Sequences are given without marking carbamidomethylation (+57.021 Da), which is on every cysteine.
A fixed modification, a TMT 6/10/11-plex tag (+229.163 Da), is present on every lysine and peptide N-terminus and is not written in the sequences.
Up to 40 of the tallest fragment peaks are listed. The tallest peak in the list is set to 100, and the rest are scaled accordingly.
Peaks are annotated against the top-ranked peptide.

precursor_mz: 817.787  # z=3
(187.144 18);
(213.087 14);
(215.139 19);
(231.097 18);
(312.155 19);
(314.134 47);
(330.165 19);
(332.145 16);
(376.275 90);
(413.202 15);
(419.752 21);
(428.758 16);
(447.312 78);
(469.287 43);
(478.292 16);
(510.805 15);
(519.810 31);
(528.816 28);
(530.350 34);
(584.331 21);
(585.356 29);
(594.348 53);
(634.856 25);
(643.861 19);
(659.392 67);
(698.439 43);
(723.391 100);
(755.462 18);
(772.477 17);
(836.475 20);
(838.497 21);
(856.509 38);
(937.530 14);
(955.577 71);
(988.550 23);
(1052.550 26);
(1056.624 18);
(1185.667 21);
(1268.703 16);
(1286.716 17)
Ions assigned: 376.275 -> y1+ +K, 447.312 -> y2+ +A, 594.348 -> y3+ +M(ox), 723.391 -> y4+ +E, 836.475 -> y5+ +I, 937.530 -> y6+ +T, 1052.550 -> y7+ +D, 585.356 -> b3+ +LNQ, 698.439 -> b4+ +I, 755.462 -> b5+ +G, 856.509 -> b6+ +T, 955.577 -> b7+ +V, 1056.624 -> b8+ +T, 1185.667 -> b9+ +E, 1286.716 -> b10+ +T, 530.350 -> y3-CH4SO+, 659.392 -> y4-CH4SO+, 772.477 -> y5-CH4SO+, 988.550 -> y7-CH4SO+, 838.497 -> b6-H2O+, 1268.703 -> b10-H2O+, 187.144 -> internal TL-CO, 213.087 -> internal TE-H2O, 215.139 -> internal TL, 231.097 -> internal TE, 312.155 -> internal VTE-H2O, 314.134 -> internal TET-H2O, 330.165 -> internal VTE, 332.145 -> internal TET
Leading candidate: LNQIGTVTETLDTIEM(ox)AK
P(correct): 0.99
PTMs: oxidation on M16; Elemental formula: C100[13C]8H185N23[15N]2O36S; Explained intensity: 80%; Bond coverage: 15 of 17; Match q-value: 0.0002; Measured neutral mass: 2450.339 Da; Order not fixed by the main ion series: L1-Q3

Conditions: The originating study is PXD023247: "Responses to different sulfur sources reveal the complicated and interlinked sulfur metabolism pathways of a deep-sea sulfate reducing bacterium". The sample was taken from Oceanidesulfovibrio marinus. Conditions of this sample: run type: fraction series; strain: CS1; material: cells. Proteolysis: trypsin. Instrument: Q Exactive Plus (fragmentation by HCD).